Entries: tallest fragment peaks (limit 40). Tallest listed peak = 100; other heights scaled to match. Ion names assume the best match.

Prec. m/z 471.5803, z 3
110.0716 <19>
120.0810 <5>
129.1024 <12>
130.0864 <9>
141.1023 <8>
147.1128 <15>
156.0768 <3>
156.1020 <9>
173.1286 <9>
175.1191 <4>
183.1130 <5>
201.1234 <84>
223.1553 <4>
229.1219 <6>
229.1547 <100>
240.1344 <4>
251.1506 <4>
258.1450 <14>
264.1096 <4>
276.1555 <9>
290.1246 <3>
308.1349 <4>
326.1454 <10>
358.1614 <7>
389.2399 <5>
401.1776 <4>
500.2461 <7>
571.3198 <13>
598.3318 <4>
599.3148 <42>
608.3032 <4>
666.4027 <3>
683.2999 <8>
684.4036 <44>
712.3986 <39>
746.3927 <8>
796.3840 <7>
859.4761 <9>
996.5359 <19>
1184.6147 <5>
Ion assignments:
m/z 110.0716: Imm-H
m/z 129.1024: y1-H2O
m/z 130.0864: y1-NH3
m/z 147.1128: y1
m/z 201.1234: a2
m/z 258.1450: y2-H2O
m/z 276.1555: y2
m/z 308.1349: int(STH-H2O)
m/z 326.1454: int(STH)
m/z 358.1614: int(IDE)
m/z 389.2399: y3
m/z 746.3927: y6
m/z 859.4761: y7
m/z 996.5359: y8
m/z 1184.6147: y10
Hits:
* DISTHIDEIIEK [confident, 99%]
Calculated mass: 1411.7195 Da
Backbone bonds with an ion: 7 of 11
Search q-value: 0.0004

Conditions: The study's record names Spodoptera frugiperda and Trichoplusia ni. Conditions of this sample: strain: Sf21; material: cells; extract: tryptic peptides, high pH reversed-phase prefractionated; method: MaxQuant Andromeda peak list, HCD FTMS. Peptides were generated by digestion with trypsin. Multiply charged fragments may be listed at their singly charged m/z, since the data were charge-deconvoluted.